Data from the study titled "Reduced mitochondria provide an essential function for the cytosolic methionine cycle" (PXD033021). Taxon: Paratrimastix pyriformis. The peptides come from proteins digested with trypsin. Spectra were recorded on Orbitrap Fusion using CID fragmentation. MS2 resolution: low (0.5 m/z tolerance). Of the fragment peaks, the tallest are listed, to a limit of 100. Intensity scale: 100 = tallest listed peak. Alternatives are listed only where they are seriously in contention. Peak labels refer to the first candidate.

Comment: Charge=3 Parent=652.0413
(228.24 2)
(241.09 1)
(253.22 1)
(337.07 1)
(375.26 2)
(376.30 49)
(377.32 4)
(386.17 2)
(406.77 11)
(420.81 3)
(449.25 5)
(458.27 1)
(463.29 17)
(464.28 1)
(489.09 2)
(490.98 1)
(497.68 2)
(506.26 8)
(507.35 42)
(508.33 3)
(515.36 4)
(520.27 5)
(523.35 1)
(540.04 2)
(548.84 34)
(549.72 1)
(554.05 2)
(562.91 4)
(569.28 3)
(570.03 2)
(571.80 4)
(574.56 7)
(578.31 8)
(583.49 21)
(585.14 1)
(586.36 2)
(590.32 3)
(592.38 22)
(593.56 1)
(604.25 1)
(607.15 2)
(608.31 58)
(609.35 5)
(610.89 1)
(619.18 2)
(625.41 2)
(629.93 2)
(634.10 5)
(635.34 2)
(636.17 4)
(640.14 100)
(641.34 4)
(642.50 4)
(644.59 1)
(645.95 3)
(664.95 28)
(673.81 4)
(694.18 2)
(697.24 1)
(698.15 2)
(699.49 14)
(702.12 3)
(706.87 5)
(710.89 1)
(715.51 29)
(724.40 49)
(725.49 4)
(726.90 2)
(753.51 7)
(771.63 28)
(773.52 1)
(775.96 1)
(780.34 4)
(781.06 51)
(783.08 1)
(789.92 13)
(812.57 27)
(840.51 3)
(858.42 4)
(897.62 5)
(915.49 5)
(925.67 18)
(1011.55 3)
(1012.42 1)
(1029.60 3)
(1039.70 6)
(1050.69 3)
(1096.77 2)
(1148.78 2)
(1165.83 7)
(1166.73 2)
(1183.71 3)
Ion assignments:
- y1, 376.30
- y1 iso1, 377.32
- b5^2, 406.77
- b6^2, 463.29
- y2, 507.35
- y2 iso1, 508.33
- y7^2, 515.36
- b8^2, 548.84
- y8^2, 571.80
- b9-H2O^2, 583.49
- b3, 586.36
- y3-H2O, 590.32
- b9^2, 592.38
- y3, 608.31
- y3 iso1, 609.35
- b10-H2O^2, 664.95
- b4, 699.49
- b11-H2O^2, 715.51
- b11^2, 724.40
- y4-H2O, 753.51
- y4, 771.63
- b12-H2O^2, 781.06
- b12^2, 789.92
- b5, 812.57
- y5-H2O, 840.51
- y5, 858.42
- y6, 915.49
- b6, 925.67
- y7-H2O, 1011.55
- y7-H2O iso1, 1012.42
- y7, 1029.60
- b7, 1039.70
- b8, 1096.77
- b9, 1183.71
Peptide candidates:
* (tmt)-LENILLNGSYTMK(tmt) (99%)
Modifications: a TMT 6/10/11-plex tag on the N-terminus and a TMT 6/10/11-plex tag on K13
Formula: C82[13C]8H150N18[15N]2O25S
Calculated monoisotopic mass: 1953.1011 Da
Precursor mass error: +0.5 ppm
Share of listed intensity explained: 70%
Backbone bonds with an ion: 10 of 12
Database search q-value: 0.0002
From protein: CBL-interacting protein kinase 23 (PAPYR_619, A0ABQ8UU28)
Protein positions: 310-322
Observed mass: 1953.102 Da